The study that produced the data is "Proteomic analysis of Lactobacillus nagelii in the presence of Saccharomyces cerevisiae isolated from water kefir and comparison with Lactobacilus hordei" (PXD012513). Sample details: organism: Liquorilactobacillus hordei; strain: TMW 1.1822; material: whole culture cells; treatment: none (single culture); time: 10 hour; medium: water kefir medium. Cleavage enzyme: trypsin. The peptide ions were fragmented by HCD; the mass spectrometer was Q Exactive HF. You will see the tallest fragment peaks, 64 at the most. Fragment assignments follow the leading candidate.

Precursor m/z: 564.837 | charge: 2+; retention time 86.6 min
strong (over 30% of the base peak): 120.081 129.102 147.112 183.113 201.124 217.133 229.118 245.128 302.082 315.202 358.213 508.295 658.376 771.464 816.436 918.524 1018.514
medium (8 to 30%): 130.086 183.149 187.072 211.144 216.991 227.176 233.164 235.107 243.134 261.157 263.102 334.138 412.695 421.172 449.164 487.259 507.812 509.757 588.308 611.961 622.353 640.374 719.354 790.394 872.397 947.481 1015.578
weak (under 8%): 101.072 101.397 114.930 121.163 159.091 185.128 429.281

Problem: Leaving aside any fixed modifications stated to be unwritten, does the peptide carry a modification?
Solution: No, none.

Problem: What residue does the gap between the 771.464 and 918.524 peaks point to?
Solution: Peak-to-peak difference 147.060; matches phenylalanine (F), residue mass 147.068.

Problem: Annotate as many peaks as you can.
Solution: 147.11 -> y1; 315.20 -> y3; 658.38 -> y6; 771.46 -> y7; 918.52 -> y8; 1015.58 -> y9; 508.30 -> y9++; 211.14 -> b2; 358.21 -> b3; 129.10 -> y1-H2O; 130.09 -> y1-NH3; 201.12 -> y2-NH3; 640.37 -> y6-H2O; 183.15 -> a2; 217.13 -> PF-CO internal; 233.16 -> FI-CO internal; 243.13 -> IE internal; 245.13 -> PF internal; 261.16 -> FI internal; 120.08 -> Imm-F

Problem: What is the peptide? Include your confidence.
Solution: IPFIETLPAK [very high, 99%]

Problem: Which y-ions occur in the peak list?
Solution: y1, y3, y6, y7, y8 and y9.

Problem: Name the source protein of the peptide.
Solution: Pyruvate oxidase (BSQ49_00895, A0A3Q8CAW1, Liquorilactobacillus hordei), residues 230 to 239.

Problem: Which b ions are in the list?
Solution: b2 and b3.